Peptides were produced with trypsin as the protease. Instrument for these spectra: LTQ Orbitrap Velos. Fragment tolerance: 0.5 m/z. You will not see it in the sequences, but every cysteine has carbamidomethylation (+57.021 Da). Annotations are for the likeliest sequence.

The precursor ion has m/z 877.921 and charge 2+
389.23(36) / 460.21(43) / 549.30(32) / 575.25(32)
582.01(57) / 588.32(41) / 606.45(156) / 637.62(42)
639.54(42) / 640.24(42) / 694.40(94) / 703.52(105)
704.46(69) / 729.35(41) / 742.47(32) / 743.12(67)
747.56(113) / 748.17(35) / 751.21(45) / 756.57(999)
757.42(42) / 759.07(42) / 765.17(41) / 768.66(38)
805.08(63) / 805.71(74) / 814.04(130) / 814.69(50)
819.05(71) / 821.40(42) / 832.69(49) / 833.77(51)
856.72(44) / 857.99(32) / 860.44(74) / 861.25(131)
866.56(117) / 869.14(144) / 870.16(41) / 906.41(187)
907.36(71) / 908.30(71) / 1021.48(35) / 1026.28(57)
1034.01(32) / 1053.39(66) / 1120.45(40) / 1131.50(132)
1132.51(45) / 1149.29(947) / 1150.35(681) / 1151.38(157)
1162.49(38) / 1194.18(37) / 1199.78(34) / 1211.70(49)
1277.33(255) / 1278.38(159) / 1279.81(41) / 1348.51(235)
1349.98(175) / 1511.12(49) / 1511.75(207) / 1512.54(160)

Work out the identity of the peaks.
729.35 -> y6; 1149.29 -> y9; 639.54 -> y10 2+; 606.45 -> b5; 703.52 -> b6; 866.56 -> b7; 1211.70 -> b10; 1348.51 -> b11; 1511.75 -> b12; 756.57 -> b12 2+; 389.23 -> y3-H2O; 1131.50 -> y9-H2O; 460.21 -> b4-H2O; 588.32 -> b5-H2O; 747.56 -> b12-H2O 2+; 869.14 -> parent-H2O 2+; 1150.35 -> y9 iso1

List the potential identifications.
GYEKKPYCNAHYPK, probability 0.99

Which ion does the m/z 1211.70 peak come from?
For m/z 1211.70, the assignment is b10: the first 10 residues (GYEKKPYCNA), charge 1+.